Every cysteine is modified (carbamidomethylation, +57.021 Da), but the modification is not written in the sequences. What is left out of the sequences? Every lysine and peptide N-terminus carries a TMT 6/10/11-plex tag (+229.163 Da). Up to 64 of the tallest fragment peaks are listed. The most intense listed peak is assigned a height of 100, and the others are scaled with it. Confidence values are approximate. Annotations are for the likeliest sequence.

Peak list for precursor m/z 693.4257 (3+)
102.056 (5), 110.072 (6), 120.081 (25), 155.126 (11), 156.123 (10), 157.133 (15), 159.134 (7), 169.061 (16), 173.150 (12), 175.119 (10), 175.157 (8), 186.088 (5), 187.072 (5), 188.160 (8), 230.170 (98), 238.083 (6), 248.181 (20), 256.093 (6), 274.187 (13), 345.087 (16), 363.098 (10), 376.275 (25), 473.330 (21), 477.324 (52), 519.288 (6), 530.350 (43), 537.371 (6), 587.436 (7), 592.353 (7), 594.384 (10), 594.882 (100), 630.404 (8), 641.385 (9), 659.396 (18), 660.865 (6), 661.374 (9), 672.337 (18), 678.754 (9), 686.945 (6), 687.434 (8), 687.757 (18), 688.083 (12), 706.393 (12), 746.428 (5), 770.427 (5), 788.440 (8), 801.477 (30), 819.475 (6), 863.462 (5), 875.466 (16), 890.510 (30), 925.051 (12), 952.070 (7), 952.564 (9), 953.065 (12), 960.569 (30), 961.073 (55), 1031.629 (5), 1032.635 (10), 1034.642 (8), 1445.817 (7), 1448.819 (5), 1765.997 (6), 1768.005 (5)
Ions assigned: 594.882: b4²⁺ | 230.170: cleaved tag | 477.324: y2 | 801.477: b8²⁺ | 890.510: y6 | 376.275: y1 | 687.757: prec-NH3³⁺ | 706.393: y4 | 687.434: prec-H2O³⁺ | 630.404: b5²⁺ | 592.353: y3 | 587.436: b1 | 686.945: b6²⁺ | 819.475: y5 | 537.371: b3²⁺ | 746.428: y9²⁺ | 102.056: imm E
Sequence: KKEDALNDTK (0.99)
Calculated mass: 2077.2554 Da
Precursor error: -0.1 ppm
Bonds covered: 8 of 9
Protein match: Clusterin (CLU, P25473)
Neutral mass: 2077.255 Da

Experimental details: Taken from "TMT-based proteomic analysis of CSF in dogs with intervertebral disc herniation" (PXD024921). The sample under study is from Canis lupus familiaris. Sample details: material: cerebrospinal fluid; multiplexed groups: intervertebral disc herniation and healthy control, with pooled internal standard. The proteins underwent trypsin digestion. Instrument = Q Exactive Plus.